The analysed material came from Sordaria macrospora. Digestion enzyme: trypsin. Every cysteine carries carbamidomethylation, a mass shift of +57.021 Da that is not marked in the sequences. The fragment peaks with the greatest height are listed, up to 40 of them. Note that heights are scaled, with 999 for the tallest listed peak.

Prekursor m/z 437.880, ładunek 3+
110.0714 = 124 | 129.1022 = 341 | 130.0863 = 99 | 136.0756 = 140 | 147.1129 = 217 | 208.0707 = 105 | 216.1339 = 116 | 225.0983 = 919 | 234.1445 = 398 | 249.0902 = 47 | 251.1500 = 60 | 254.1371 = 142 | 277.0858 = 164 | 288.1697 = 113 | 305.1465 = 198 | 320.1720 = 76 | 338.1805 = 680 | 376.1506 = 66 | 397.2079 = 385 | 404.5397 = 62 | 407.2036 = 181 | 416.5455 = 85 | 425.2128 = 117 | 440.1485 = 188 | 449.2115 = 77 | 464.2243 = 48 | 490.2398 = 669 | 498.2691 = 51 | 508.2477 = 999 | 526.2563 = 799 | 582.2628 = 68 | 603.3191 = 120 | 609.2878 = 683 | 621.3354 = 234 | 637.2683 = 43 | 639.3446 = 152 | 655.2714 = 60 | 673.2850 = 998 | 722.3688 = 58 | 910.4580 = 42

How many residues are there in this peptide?
11 residues long.

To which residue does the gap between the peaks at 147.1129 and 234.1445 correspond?
Here the gap is 87.0316, a match for serine (S) with its residue mass of 87.0320.

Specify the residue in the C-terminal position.
Lysine (K).

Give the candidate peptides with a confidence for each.
SHLSTIM[Oxidation]EYSK [firm, 99%]

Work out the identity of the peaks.
508.2477 is b5-H2O, 673.2850 is y5, 225.0983 is b2, 526.2563 is b5, 609.2878 is y5-CH4SO, 338.1805 is b3, 234.1445 is y2, 397.2079 is y3, 129.1022 is y1-H2O, 621.3354 is b6-H2O, 147.1129 is y1, 440.1485 is int(M[Oxidation]EY), 407.2036 is b4-H2O, 277.0858 is int(M[Oxidation]E), 639.3446 is b6, 136.0756 is imm(Y), 110.0714 is imm(H), 425.2128 is b4, 216.1339 is y2-H2O, 130.0863 is y1-NH3, 416.5455 is prec-CH4SO^3+, 449.2115 is b8-H2O^2+, 320.1720 is b6^2+, 655.2714 is y5-H2O, 251.1500 is int(HL), 722.3688 is y6-CH4SO, 498.2691 is a5, 249.0902 is int(M[Oxidation]E-CO)

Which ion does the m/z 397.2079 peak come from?
The ion observed at m/z 397.2079 is y3. It represents the last 3 residues (YSK), charge 1+.

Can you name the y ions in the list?
y1, y2, y3 and y5.

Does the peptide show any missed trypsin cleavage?
It has none.

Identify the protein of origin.
Spo76 protein (SPO76, Q9UVY6), residues 772 to 782.